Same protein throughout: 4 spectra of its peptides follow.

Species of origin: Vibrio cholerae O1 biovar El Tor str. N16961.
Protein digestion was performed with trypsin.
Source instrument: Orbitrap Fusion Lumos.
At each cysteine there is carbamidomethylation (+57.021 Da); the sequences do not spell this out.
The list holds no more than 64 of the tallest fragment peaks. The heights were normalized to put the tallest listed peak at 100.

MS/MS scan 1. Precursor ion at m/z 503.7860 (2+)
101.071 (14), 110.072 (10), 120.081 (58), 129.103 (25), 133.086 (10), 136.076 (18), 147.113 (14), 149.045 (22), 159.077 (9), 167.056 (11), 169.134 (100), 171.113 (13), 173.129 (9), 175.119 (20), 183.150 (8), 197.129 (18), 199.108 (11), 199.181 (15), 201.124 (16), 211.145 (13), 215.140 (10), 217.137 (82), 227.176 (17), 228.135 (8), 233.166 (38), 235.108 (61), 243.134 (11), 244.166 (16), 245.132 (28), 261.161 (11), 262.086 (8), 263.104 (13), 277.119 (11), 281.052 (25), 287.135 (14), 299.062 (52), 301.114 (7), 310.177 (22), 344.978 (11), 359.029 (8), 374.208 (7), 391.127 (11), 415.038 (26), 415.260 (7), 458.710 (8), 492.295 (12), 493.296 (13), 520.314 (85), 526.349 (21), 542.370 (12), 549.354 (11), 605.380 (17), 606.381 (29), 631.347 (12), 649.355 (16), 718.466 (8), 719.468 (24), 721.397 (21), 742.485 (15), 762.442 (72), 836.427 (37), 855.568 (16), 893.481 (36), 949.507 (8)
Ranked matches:
#1 LMLEPLYK: 0.99
Ion assignments: 147.113 is y1; 310.177 is y2; 520.314 is y4; 649.355 is y5; 762.442 is y6; 893.481 is y7; 245.132 is b2; 129.103 is y1-H2O; 631.347 is y5-H2O; 217.137 is a2; 374.208 is int. PLY; 136.076 is immonium Y

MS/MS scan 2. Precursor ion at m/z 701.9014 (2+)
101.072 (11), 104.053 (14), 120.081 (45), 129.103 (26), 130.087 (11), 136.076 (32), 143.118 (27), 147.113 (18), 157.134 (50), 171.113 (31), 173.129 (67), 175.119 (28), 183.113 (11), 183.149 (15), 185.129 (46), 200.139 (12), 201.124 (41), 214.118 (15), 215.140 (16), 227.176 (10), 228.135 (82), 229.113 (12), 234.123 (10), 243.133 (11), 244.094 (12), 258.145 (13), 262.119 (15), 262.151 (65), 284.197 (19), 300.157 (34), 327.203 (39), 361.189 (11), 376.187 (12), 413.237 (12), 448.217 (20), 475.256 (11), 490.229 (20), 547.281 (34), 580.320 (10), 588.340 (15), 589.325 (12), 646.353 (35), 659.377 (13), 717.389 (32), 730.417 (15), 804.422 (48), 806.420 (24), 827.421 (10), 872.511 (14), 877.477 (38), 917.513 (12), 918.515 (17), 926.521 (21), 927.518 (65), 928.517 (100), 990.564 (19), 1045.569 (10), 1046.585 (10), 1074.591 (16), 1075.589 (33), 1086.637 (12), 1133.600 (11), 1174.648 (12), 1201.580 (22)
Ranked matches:
#1 AVELLFAAIAEQK: 0.99
Ion assignments: 147.113 is y1; 475.256 is y4; 588.340 is y5; 659.377 is y6; 730.417 is y7; 877.477 is y8; 990.564 is y9; 171.113 is b2; 300.157 is b3; 413.237 is b4; 129.103 is y1-H2O; 130.087 is y1-NH3; 258.145 is y2-NH3; 1086.637 is y10-NH3; 143.118 is a2; 101.072 is immonium Q; 120.081 is immonium F
Likely interfering peptide: AIVAEVNEAASGALSAVVADSR, 3+, precursor 700.70. Ions: 175.119 is y1; 185.129 is b2; 262.151 is y2; 284.197 is b3; 448.217 is y4; 646.353 is y6; 717.389 is y7; 804.422 is y8; 917.513 is y9; 1045.569 is y11

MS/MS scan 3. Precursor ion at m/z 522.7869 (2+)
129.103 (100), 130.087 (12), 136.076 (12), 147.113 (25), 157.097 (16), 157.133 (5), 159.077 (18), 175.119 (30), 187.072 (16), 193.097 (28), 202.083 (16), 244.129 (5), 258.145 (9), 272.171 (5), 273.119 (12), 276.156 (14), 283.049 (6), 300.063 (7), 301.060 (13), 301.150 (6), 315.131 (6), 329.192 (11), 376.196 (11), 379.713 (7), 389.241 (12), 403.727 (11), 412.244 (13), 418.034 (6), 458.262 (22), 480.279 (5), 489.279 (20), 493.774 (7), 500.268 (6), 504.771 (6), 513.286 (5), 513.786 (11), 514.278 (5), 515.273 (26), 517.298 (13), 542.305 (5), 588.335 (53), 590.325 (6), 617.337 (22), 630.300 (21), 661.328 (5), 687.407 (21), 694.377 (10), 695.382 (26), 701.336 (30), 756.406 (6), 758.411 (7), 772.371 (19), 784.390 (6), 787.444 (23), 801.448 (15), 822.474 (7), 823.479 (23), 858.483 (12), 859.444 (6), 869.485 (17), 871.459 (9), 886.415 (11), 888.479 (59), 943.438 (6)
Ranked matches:
#1 GVSNVAQLEK: 0.99
Ion assignments: 147.113 is y1; 276.156 is y2; 389.241 is y3; 517.298 is y4; 588.335 is y5; 687.407 is y6; 801.448 is y7; 888.479 is y8; 157.097 is b2; 244.129 is b3; 130.087 is y1-NH3; 258.145 is y2-H2O; 500.268 is y4-NH3; 871.459 is y8-NH3; 129.103 is a2; 513.786 is prec-H2O(2+); 514.278 is prec-NH3(2+); 301.150 is int. VSN
Likely interfering peptide: TGNAADWGPR, 2+, precursor 522.75. Ions: 159.077 is b2; 175.119 is y1; 272.171 is y2; 273.119 is b3; 329.192 is y3; 515.273 is y4; 630.300 is y5; 701.336 is y6; 772.371 is y7; 886.415 is y8; 943.438 is y9

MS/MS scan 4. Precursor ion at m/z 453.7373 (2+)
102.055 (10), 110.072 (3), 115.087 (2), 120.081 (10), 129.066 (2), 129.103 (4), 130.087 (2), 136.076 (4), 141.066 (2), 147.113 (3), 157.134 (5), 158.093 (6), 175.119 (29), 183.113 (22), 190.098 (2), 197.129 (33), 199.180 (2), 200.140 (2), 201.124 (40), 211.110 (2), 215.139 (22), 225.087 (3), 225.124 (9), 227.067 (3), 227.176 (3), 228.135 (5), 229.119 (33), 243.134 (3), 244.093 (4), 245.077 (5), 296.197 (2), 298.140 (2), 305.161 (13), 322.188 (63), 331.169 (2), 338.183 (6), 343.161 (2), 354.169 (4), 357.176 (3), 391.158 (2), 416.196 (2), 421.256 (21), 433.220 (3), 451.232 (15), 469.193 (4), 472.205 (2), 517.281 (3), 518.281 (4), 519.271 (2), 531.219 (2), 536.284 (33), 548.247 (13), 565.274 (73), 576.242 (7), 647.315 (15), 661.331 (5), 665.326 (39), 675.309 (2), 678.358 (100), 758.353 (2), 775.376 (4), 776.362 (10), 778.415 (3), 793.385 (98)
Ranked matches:
#1 LDINEFR: 0.99
Ion assignments: 175.119 is y1; 322.188 is y2; 451.232 is y3; 565.274 is y4; 678.358 is y5; 793.385 is y6; 229.119 is b2; 158.093 is y1-NH3; 305.161 is y2-NH3; 433.220 is y3-H2O; 548.247 is y4-NH3; 661.331 is y5-NH3; 331.169 is y5-NH3(2+); 775.376 is y6-H2O; 776.362 is y6-NH3; 211.110 is b2-H2O; 201.124 is a2; 200.140 is int. IN-CO; 228.135 is int. IN; 244.093 is int. NE; 343.161 is int. DIN; 357.176 is int. INE; 472.205 is int. DINE; 102.055 is immonium E; 120.081 is immonium F
Likely interfering peptide: ELEDVFR, 2+, precursor 454.23. Ions: 243.134 is b2; 421.256 is y3; 536.284 is y4; 665.326 is y5; 778.415 is y6

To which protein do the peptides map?
Single-stranded-DNA-specific exonuclease RecJ (VC_2417, Q9KPF1).

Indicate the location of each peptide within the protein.
GVSNVAQLEK (36-45), AVELLFAAIAEQK (62-74), LMLEPLYK (522-529), LDINEFR (563-569).

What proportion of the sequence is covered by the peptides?
38 of 584 residues, which is 7%.